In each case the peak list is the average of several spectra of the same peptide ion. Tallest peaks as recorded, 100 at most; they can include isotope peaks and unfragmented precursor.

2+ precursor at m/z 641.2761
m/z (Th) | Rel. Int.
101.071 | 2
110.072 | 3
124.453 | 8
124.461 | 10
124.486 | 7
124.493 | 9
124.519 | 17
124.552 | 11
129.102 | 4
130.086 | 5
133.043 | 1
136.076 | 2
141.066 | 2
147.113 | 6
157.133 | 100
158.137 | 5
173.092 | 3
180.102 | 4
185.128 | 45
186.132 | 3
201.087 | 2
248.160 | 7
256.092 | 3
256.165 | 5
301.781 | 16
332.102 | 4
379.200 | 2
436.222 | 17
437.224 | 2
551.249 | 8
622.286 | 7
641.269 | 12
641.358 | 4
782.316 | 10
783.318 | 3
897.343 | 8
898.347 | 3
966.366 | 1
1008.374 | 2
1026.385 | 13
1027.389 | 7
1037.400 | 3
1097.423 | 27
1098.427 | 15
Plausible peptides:
  AIAS[Acetyl]DC[Carbamidomethyl]ADGMTK (secure)
Backbone bonds with an ion: 10 of 11; Source protein: Dihydrolipoyl dehydrogenase (lpdA, P0A9P0)
Peaks accounted for:
ion	m/z
y1-18	129.102
y1-17	130.086
Imm-C(cam)	133.043
y1	147.113
a2	157.133
a2 M+1	158.137
int AS[Acetyl]-28	173.092
b2	185.128
b2 M+1	186.132
int AS[Acetyl]	201.087
y2	248.160
b3	256.165
y3	379.200
y4	436.222
y4 M+1	437.224
y5	551.249
y6	622.286
precursor^2	641.269
y7	782.316
y7 M+1	783.318
y8	897.343
y8 M+1	898.347
y9-18	1008.374
y9	1026.385
y9 M+1	1027.389
y10	1097.423
y10 M+1	1098.427

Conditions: Source species: Escherichia coli. Which fragmentation method? HCD.